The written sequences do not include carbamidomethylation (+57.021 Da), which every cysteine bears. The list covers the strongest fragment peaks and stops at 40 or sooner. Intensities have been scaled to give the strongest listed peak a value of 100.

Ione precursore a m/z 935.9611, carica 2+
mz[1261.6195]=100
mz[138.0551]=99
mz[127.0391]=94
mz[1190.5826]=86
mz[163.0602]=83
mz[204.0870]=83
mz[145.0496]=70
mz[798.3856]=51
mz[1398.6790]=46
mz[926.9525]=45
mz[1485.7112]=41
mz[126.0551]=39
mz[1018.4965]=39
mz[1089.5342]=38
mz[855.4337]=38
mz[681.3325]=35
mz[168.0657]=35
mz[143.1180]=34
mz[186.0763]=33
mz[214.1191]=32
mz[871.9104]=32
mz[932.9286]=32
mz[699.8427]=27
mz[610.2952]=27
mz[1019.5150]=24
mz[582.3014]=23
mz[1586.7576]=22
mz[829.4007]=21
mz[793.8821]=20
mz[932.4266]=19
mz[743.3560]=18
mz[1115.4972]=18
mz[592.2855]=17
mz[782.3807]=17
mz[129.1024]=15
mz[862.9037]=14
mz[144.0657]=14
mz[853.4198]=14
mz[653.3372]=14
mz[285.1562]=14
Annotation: 855.4337 = y8, 1018.4965 = y9, 1089.5342 = y10, 1190.5826 = y11, 1261.6195 = y12, 1398.6790 = y13, 699.8427 = y13^2+, 1485.7112 = y14, 743.3560 = y14^2+, 1586.7576 = y15, 793.8821 = y15^2+, 829.4007 = y16^2+, 214.1191 = b3, 285.1562 = b4, 610.2952 = b7, 681.3325 = b8, 782.3807 = b9, 853.4198 = b10, 798.3856 = b17^2+, 862.9037 = b18^2+, 129.1024 = y1-H2O, 592.2855 = b7-H2O, 582.3014 = a7, 653.3372 = a8, 926.9525 = precursor-H2O^2+
Possible identities:
- GGVATSHATAYGGPRPDEK, 0.99
Modified residues: none
Chemical formula: C79H123N25O28
Monoisotopic mass: 1869.8969 Da
Error: +5.7 ppm
Cleavages seen: 11 of 18
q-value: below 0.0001
From protein: Cuticle protein (101746215, A0A8R1WLL5)
Species: Bombyx mori

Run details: This sample is of Bombyx mori origin. Recorded for this sample: extract: HILIC glycopeptide enrichment, trypsin in-solution digest. Proteolytic enzyme: trypsin. The mass spectrometer used was Q Exactive HF, with HCD as the fragmentation method.